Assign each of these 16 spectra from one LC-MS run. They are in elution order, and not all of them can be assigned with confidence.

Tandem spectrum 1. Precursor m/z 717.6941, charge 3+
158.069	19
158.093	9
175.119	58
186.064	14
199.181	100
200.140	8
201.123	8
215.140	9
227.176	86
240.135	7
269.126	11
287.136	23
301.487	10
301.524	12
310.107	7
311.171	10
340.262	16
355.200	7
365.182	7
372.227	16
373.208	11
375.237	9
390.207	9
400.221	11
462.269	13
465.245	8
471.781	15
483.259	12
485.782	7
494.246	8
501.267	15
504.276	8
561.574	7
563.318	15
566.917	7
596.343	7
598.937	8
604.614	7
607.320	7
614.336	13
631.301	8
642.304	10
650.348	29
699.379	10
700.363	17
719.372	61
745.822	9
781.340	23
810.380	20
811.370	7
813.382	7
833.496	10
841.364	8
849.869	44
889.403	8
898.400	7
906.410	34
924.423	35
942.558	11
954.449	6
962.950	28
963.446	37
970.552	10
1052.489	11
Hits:
1) LLILHAD[Carbamidomethyl]HEQNC[Carbamidomethyl]STSTVR: low, 45%
2) LLILHADH[Carbamidomethyl]EQNC[Carbamidomethyl]STSTVR: very low, 25%
These differ only in where the modification sits.
Measured neutral mass: 2150.060 Da
Peak annotations under the best match: 199.181: a2 | 227.176: b2 | 175.119: y1 | 849.869: y14++ | 963.446: y16++ isotope | 924.423: y8 | 906.410: y15++ | 650.348: y6 | 962.950: y16++ | 781.340: y13++ | 810.380: y7 | 340.262: b3 | 563.318: y5 | 462.269: y4 | 614.336: b10++ | 942.558: a8 | 1052.489: y9 | 642.304: y16+++ | 833.496: b7 | 970.552: b8 | 375.237: y3 | 158.093: y1-NH3 | 745.822: y12++ | 841.364: y14-NH3++ | 201.123: internal TV | 604.614: y15+++ | 485.782: b8++ | 954.449: y16-NH3++

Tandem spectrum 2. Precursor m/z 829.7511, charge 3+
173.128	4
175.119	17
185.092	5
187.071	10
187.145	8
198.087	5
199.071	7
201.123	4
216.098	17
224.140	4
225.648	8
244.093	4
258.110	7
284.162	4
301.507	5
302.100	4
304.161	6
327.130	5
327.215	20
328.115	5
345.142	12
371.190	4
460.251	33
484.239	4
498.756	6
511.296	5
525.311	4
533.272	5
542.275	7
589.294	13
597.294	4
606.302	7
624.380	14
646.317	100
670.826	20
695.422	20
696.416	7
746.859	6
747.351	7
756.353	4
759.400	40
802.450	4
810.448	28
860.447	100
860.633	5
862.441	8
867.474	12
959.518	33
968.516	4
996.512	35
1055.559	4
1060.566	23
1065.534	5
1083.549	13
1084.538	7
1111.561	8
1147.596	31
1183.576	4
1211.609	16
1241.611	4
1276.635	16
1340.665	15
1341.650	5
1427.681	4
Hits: unknown
Measured neutral mass: 2486.231 Da

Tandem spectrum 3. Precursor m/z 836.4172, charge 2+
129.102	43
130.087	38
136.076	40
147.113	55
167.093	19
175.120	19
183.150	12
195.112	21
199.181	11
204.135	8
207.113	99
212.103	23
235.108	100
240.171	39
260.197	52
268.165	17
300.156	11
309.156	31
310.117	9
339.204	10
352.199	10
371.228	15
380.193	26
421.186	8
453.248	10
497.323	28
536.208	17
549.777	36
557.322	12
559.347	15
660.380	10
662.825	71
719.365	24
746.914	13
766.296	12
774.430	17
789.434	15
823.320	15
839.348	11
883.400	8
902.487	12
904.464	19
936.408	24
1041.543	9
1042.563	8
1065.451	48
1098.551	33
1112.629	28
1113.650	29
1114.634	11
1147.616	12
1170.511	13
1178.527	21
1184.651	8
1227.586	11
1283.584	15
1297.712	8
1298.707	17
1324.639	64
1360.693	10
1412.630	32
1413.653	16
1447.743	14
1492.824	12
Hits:
1) AYLPEH[Carbamidomethyl]DTEGLEIK: moderate, 75%
Measured neutral mass: 1670.820 Da
Peak annotations: 235.108: b2 | 207.113: a2 | 662.825: y11++ | 1324.639: y11 | 147.113: y1 | 260.197: y2 | 129.102: y1-H2O | 136.076: immonium Y | 130.087: y1-NH3 | 549.777: y9++ | 1098.551: y9 | 1412.630: b12 | 719.365: y12++ | 904.464: y8 | 536.208: internal PEH[Carbamidomethyl]D | 1283.584: b11 | 789.434: y7 | 559.347: y5 | 371.228: y3-H2O | 1170.511: b10 | 766.296: internal PEH[Carbamidomethyl]DTE | 300.156: internal EGL | 1227.586: y10 | 310.117: internal H[Carbamidomethyl]D | 883.400: b7 | 421.186: internal PEH[Carbamidomethyl]

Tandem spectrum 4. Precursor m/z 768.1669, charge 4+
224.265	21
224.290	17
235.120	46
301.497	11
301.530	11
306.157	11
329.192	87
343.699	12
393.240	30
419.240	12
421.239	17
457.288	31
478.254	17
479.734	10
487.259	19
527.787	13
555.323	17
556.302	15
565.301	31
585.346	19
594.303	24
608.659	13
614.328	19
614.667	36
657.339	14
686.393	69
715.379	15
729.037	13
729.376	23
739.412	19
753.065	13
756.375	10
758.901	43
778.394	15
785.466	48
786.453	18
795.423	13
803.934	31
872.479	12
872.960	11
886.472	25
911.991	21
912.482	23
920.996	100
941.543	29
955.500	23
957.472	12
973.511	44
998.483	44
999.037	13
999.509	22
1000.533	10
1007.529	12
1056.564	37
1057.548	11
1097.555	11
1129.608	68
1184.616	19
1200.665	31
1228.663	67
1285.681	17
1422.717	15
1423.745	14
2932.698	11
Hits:
1) AVLRDPSFSVGVPHALHTQDGVVTQKPGR picked at isotope +1: very high, 99%
PTMs: none | Chemical formula: C135H218N42O40 | Cleavages seen: 20 of 28 | Measured neutral mass: 3068.638 Da (M+1 peak)
Peak annotations: 920.996: y17++ | 329.192: y3 | 686.393: y6 | 1129.608: b11 | 1228.663: b12 | 785.466: y7 | 235.120: internal PH | 973.511: b9 | 758.901: b15-NH3++ | 1056.564: y10 | 614.667: y17+++ isotope | 1200.665: a12 | 803.934: y15++ | 565.301: b11++ | 457.288: y4 | 393.240: y7++ | 941.543: y9 | 886.472: b8 | 912.482: y17-NH3++ | 729.376: b21+++ isotope | 955.500: b9-H2O | 911.991: y17-H2O++ | 739.412: b7 | 487.259: b9++ | 614.328: y17+++ | 585.346: y5 | 1184.616: y11 | 478.254: b9-H2O++ | 555.323: b5 | 1285.681: y12 | 556.302: b11-H2O++ | 1422.717: y13 | 999.037: y19++ | 729.037: b21+++ | 527.787: b10-H2O++ | 795.423: y15-NH3++ | 872.479: y16++ | 343.699: y6++ | 419.240: internal PHAL | 306.157: internal PHA

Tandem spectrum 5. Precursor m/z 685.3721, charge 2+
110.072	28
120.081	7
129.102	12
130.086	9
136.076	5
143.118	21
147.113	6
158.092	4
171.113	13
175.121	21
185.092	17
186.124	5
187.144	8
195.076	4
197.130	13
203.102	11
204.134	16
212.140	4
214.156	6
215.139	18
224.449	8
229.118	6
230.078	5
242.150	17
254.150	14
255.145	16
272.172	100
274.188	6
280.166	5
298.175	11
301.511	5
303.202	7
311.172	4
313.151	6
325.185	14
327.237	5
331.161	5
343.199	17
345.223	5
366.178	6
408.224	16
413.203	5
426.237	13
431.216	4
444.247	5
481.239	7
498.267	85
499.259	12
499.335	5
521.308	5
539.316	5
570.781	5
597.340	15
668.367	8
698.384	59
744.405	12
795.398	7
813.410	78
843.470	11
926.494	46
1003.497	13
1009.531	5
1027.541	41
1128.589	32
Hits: no reliable match
Measured neutral mass: 1368.730 Da

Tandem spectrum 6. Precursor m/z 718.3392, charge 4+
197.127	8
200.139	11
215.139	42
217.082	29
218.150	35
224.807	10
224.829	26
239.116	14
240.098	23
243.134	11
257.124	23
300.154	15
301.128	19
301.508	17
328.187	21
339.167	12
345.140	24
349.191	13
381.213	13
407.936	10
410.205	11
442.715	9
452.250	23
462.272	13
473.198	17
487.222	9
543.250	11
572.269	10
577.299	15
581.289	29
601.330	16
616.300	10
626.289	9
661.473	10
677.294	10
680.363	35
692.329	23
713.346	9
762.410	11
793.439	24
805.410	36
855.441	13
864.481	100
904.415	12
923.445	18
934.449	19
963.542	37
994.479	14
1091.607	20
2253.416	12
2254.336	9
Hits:
1) ELYHTSAESNN[Deamidated]GRFSNKEIDDLMAK: low, 55%
2) ELYHTSAESNNGRFSN[Deamidated]KEIDDLMAK: very low, 15%
3) ELYHTSAESN[Deamidated]NGRFSNKEIDDLMAK: very low, 15%
Measured neutral mass: 2869.328 Da
Peak annotations under the best match: 215.139: a2 | 805.410: y7 | 218.150: y2 | 692.329: y6 | 934.449: y8 | 577.299: y5 | 462.272: y4 | 349.191: y3 | 543.250: b4 | 200.139: y2-H2O | 243.134: b2 | 626.289: b5-H2O

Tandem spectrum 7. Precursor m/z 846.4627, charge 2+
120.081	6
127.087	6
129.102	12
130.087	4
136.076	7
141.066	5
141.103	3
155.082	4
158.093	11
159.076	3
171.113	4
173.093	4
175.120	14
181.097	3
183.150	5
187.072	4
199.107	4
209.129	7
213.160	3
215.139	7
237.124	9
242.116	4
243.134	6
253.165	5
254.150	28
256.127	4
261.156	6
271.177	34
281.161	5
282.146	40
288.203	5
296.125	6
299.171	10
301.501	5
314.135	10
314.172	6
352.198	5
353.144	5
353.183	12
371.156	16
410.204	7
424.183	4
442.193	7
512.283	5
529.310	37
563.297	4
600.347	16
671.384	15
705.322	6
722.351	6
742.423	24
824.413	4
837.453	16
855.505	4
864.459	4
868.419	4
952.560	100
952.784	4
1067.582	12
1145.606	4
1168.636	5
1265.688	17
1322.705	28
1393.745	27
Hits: unknown
Measured neutral mass: 1690.911 Da

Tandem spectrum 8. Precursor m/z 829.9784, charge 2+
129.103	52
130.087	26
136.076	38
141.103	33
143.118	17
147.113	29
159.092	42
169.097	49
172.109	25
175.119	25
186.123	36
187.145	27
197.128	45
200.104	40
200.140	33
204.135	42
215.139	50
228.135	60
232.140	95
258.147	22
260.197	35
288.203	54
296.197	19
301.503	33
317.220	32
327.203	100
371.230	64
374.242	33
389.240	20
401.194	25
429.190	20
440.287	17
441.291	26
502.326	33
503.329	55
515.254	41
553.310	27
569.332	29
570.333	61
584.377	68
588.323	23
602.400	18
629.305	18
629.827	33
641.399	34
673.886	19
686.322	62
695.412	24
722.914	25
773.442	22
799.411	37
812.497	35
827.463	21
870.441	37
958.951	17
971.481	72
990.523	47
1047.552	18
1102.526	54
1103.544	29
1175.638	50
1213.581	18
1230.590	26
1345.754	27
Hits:
1) ITVGIK[Carbamidomethyl]YDQPGLGLK: moderate, 75%
Measured neutral mass: 1657.942 Da
Peak annotations: 584.377: y6 | 371.230: b4 | 228.135: internal GLG | 129.103: y1-H2O | 215.139: b2 | 1175.638: y10 | 990.523: y9 | 197.128: b2-H2O | 136.076: immonium Y | 260.197: y2 | 317.220: y3 | 147.113: y1 | 187.145: a2 | 1345.754: y12 | 130.087: y1-NH3 | 722.914: y13++ | 695.412: y7-NH3 | 588.323: y10++ | 773.442: y14++ | 258.147: internal TVG | 827.463: y8 | 296.197: b3-H2O

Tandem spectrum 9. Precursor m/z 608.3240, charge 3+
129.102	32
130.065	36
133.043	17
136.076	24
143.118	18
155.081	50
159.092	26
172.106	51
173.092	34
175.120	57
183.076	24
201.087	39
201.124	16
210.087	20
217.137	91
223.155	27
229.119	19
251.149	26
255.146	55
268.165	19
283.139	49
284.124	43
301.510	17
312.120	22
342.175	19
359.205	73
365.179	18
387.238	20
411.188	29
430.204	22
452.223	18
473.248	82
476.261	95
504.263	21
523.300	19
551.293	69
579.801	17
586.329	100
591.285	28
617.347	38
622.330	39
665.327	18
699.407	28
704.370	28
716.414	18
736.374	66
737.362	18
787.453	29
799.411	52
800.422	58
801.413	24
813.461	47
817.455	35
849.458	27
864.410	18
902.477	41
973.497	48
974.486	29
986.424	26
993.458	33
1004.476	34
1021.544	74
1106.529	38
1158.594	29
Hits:
1) HIGSGVANLC[Carbamidomethyl]NLLNPSR picked at isotope +1: high, 90%
PTMs: carbamidomethylation on C10 | Chemical formula: C76H128N26O24S | Cleavages seen: 12 of 16 | Measured neutral mass: 1821.950 Da (M+1 peak)
Peak annotations: 586.329: y5 | 473.248: y4 | 359.205: y3 | 551.293: b6 | 736.374: b8 | 175.120: y1 | 973.497: y8 | 813.461: y7 | 622.330: b7 | 699.407: y6 | 223.155: a2 | 849.458: b9 | 251.149: b2 | 342.175: y3-NH3 | 523.300: a6 | 452.223: b5 | 133.043: immonium C(cam)

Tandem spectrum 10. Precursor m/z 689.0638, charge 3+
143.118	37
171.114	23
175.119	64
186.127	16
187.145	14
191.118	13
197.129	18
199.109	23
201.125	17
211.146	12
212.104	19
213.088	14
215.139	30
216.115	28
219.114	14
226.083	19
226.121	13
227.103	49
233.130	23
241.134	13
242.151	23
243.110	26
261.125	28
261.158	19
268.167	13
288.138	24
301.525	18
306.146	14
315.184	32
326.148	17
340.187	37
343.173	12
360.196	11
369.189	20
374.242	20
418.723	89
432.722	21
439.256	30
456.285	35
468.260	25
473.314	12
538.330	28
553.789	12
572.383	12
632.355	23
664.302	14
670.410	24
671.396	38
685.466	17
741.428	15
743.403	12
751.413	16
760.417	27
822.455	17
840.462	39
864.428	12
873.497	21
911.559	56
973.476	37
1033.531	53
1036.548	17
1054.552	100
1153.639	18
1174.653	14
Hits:
1) EVIRDVGAVDVPEIVVINK picked at isotope +1: high, 90%
PTMs: none | Chemical formula: C92H158N24O29 | Cleavages seen: 8 of 18 | Measured neutral mass: 2064.170 Da (M+1 peak)
Peak annotations: 1054.552: b10 | 911.559: y8 | 840.462: b8 | 340.187: internal PEI | 456.285: y8++ | 439.256: internal VPEI | 538.330: internal PEIVV | 374.242: y3 | 261.158: y2 | 1153.639: b11 | 1036.548: b10-H2O | 685.466: y6 | 201.125: a2 | 822.455: b8-H2O | 751.413: b7-H2O | 473.314: y4 | 572.383: y5

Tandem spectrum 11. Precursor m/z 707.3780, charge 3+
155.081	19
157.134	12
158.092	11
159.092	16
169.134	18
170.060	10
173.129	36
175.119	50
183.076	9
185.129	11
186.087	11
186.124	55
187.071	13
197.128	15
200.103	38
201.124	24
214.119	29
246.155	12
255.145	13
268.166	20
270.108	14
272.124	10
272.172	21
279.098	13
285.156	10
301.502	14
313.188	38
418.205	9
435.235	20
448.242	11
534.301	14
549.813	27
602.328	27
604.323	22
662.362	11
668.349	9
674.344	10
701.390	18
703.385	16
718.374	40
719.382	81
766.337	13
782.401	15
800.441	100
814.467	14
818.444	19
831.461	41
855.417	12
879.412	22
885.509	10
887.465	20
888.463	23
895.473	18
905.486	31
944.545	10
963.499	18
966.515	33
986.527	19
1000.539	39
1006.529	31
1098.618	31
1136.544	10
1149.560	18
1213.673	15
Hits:
1) IAAHLGFANAFTSVGQVYPR picked at isotope +1: very high, 99%
PTMs: none | Chemical formula: C98H147N27O26 | Cleavages seen: 12 of 19 | Measured neutral mass: 2119.112 Da (M+1 peak)
Peak annotations: 719.382: y6 | 175.119: y1 | 966.515: b10 | 905.486: y8 | 1006.529: y9 | 888.463: y8-NH3 | 272.172: y2 | 435.235: y3 | 887.465: y8-H2O | 818.444: y7 | 895.473: b9 | 534.301: y4 | 255.145: y2-NH3 | 157.134: a2 | 448.242: b9++ | 158.092: y1-NH3 | 185.129: b2 | 662.362: y5 | 285.156: internal VGQ | 418.205: y3-NH3

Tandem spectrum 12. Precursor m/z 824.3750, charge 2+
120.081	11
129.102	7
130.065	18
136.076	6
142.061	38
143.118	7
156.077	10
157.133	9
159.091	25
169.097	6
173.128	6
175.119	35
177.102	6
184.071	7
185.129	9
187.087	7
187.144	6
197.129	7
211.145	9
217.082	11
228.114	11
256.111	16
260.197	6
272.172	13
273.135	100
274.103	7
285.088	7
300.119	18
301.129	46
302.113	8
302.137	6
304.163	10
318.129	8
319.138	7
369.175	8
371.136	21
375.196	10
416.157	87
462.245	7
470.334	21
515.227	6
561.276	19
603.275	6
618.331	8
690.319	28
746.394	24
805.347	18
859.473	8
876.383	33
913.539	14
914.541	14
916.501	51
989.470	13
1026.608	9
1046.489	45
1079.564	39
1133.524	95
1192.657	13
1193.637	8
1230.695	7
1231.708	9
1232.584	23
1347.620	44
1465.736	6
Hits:
1) [Carbamidomethyl]-GWDVSGLADEWAER: moderate, 70%
Measured neutral mass: 1646.735 Da
Peak annotations: 273.135: a2 | 1133.524: y10 | 416.157: b3 | 301.129: b2 | 1046.489: y9 | 1347.620: y12 | 175.119: y1 | 876.383: y7 | 690.319: y5 | 159.091: immonium W | 1232.584: y11 | 561.276: y4 | 805.347: y6 | 989.470: y8 | 304.163: y2 | 375.196: y3 | 157.133: internal LA-CO | 185.129: internal LA | 302.113: internal WD | 515.227: b4 | 302.137: internal DVS

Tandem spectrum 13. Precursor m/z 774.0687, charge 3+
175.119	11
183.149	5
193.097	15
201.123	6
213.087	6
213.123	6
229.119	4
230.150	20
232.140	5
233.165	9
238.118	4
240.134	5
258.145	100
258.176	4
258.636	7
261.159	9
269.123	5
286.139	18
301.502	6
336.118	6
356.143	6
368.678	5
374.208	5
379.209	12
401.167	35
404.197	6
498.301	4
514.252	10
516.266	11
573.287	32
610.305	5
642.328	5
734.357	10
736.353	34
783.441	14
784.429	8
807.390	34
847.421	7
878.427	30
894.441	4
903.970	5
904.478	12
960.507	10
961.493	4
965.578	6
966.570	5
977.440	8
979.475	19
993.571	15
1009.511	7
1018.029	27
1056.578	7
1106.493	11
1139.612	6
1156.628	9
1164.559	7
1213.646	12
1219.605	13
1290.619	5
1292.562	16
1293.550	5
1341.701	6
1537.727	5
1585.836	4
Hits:
1) [Carbamidomethyl]-DLDLLRPIYGQTAAYGHFGR: moderate, 65%
2) D[Carbamidomethyl]LDLLRPIYGQTAAYGHFGR: very low, 5%
These differ only in where the modification sits.
Measured neutral mass: 2319.184 Da
Peak annotations under the best match: 258.145: a2 | 401.167: b3 | 736.353: y6 | 807.390: y7 | 573.287: y5 | 878.427: y8 | 1018.029: y18++ | 979.475: y9 | 286.139: b2 | 993.571: b8 | 783.441: b6 | 379.209: y3 | 1213.646: b10 | 175.119: y1 | 516.266: y4 | 514.252: b4 | 960.507: y17++ | 1156.628: b9 | 1164.559: y11 | 847.421: y15++ | 1009.511: y18-NH3++ | 258.636: y4++ | 965.578: a8 | 201.123: internal LD-CO | 404.197: y7++ | 1341.701: b11 | 1139.612: b9-NH3 | 903.970: y16++ | 1537.727: y14 | 368.678: y6++ | 232.140: y2 | 374.208: internal PIY | 498.301: internal DLLR | 229.119: internal LD | 894.441: b16-NH3++

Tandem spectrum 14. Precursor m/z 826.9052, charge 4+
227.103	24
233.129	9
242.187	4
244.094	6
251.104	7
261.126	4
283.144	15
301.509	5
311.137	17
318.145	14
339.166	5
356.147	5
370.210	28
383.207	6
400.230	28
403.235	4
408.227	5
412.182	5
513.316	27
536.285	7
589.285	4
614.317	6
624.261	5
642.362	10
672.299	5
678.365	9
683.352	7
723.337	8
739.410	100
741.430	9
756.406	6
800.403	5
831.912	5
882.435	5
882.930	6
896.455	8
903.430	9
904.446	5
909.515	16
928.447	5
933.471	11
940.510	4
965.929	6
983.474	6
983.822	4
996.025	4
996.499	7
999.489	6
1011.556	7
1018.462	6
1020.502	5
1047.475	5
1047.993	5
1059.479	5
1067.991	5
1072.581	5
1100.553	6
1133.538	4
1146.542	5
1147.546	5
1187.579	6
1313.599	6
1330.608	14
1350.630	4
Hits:
1) LKDAADWQAFYGSEHAGTWPYGLPELPGAR picked at isotope +1: high, 90%
PTMs: none | Chemical formula: C153H215N39O44 | Cleavages seen: 13 of 29 | Measured neutral mass: 3303.592 Da (M+1 peak)
Peak annotations: 739.410: y7 | 370.210: y7++ | 400.230: y4 | 513.316: y5 | 227.103: internal PE | 311.137: internal FY | 909.515: y9 | 283.144: internal FY-CO | 318.145: internal PYG | 642.362: y6 | 678.365: y12++ | 233.129: internal PY-CO | 383.207: y4-NH3 | 614.317: b6 | 965.929: b18-H2O++ | 999.489: b9 | 1059.479: b19-NH3++ | 928.447: b8 | 800.403: b7 | 1067.991: b19++ | 1072.581: y10 | 242.187: b2 | 261.126: internal PY

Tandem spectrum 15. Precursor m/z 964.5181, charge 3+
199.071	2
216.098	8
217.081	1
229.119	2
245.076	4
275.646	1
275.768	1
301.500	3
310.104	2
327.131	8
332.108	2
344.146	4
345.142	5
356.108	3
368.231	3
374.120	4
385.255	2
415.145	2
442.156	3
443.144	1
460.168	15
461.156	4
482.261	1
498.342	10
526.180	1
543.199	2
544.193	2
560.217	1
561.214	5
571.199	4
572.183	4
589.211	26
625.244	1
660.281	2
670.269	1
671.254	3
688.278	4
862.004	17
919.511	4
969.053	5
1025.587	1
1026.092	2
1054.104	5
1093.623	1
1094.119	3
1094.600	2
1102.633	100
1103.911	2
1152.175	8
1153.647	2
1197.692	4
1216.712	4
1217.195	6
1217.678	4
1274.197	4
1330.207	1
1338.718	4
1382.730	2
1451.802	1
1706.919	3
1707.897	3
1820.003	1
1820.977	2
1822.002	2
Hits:
1) [Carbamidomethyl]-ASEDEVPGLVDAAINRPFALAAELPLR: low, 50%
Measured neutral mass: 2890.532 Da
Peak annotations: 1102.633: y21++ | 589.211: b5 | 862.004: y16++ | 460.168: b4 | 498.342: y4 | 216.098: b2 | 327.131: b3-H2O | 1152.175: y22++ | 561.214: a5 | 969.053: y18++ | 1054.104: y20++ | 345.142: b3 | 1338.718: y25++ | 374.120: internal EDE | 344.146: internal DEV | 1274.197: y24++ | 245.076: internal ED | 571.199: b5-H2O | 1197.692: y11 | 919.511: y17++ | 688.278: b6 | 356.108: internal EDE-H2O | 442.156: b4-H2O | 368.231: y3-NH3 | 1094.119: y21-NH3++ | 1820.977: y17-NH3 | 385.255: y3 | 1026.092: y19++ isotope | 660.281: a6 | 199.071: internal SE-H2O | 332.108: internal SED | 229.119: internal EV | 482.261: internal PGLVD | 1025.587: y19++ | 1330.207: y25-NH3++ | 1820.003: y17-H2O | 1093.623: y21-H2O++ | 670.269: b6-H2O | 217.081: internal SE

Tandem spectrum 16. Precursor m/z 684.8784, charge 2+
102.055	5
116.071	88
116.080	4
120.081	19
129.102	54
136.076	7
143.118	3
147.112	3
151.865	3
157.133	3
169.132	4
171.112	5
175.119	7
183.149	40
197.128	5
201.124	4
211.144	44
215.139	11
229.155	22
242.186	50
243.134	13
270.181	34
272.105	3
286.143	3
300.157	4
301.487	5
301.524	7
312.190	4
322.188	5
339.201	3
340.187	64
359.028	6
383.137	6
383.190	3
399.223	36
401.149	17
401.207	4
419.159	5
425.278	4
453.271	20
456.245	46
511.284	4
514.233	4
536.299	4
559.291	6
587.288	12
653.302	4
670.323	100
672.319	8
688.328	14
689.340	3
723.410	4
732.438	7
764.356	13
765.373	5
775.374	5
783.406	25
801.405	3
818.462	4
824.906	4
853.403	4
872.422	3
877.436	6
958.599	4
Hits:
1) [Carbamidomethyl]-VLEGMTIPLELP: moderate, 75%
Measured neutral mass: 1367.742 Da
Peak annotations: 670.323: b6-H2O | 116.071: y1 | 340.187: y3-H2O | 129.102: a1 | 242.186: a2 | 456.245: b4 | 211.144: y2-H2O | 399.223: b3 | 270.181: b2 | 783.406: b7-H2O | 229.155: y2 | 453.271: y4-H2O | 688.328: b6 | 243.134: internal LE | 587.288: b5 | 215.139: internal TI | 559.291: a5 | 197.128: internal TI-H2O | 419.159: internal EGMT | 102.055: immonium E | 312.190: internal TIP | 425.278: internal TIPL | 300.157: internal LEG

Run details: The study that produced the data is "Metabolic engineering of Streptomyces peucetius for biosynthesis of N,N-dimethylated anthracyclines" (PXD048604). The biological source of the sample is Streptomyces peucetius subsp. caesius. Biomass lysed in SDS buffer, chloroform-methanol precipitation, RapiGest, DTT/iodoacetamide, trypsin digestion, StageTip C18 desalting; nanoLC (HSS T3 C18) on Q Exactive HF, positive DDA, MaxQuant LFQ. Digestion protease: trypsin. Which instrument and fragmentation? Q Exactive HF and HCD.